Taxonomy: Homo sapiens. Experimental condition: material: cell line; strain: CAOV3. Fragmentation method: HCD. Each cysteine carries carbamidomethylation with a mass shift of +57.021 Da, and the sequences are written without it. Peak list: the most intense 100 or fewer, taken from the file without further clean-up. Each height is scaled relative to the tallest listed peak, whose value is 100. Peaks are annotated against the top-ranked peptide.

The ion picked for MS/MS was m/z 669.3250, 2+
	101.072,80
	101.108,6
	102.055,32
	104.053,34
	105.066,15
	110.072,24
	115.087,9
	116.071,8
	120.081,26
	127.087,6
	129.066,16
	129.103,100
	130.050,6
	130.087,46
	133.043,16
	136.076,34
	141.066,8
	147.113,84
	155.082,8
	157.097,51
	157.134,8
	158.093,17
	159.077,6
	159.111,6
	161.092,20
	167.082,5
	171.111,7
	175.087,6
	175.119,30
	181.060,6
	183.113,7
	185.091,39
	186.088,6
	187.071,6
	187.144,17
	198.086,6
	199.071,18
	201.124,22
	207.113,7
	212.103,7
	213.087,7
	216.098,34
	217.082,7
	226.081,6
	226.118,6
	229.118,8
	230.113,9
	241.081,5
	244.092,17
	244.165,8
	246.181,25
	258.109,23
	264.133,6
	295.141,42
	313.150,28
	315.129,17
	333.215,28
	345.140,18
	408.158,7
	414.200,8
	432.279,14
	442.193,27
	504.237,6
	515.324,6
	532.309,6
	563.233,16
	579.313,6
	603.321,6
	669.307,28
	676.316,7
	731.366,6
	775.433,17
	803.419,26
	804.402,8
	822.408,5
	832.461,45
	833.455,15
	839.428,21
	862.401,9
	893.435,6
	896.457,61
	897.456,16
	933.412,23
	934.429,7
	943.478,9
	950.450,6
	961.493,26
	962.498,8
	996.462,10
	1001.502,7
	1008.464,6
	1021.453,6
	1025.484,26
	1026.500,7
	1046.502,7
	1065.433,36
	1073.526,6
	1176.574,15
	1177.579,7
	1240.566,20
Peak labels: y_1 +K (147.113), y_2 +V (246.181), y_3 +S (333.215), y_4 +V (432.279), y_5 +M[+15.9949] (579.313), y_7 +PY (839.428), y_8 +G (896.457), y_9 +E (1025.484), y_11 +SQ (1240.566), b_2 +PS (185.091), b_3 +Q (313.150), b_4 +E (442.193), y_1-18 (129.103), y_1-17 (130.087), y_7-64 (775.433), y_7-17 (822.408), y_9-64 (961.493), y_9-17 (1008.464), y_9-18^2 (504.237), b_2-18 (167.082), b_3-18 (295.141), a_2 (157.097), a_4 (414.200), int(QEG) (315.129), int(SQE) (345.140), int(PYM[+15.9949]) (408.158), Q immonium (101.072), K immonium (101.108), E immonium (102.055), M immonium (104.053), Y immonium (136.076), y_8 13C (897.456), y_9-64 13C (962.498)
Leading candidate: PSQEGPYM[+15.9949]VSVK (99%)
Monoisotopic mass: 1336.6333 Da | Backbone bonds with an ion: 10 of 11 | Organism: Homo sapiens | Observed mass: 1336.635 Da | Stretches of unproven order: P6-Y7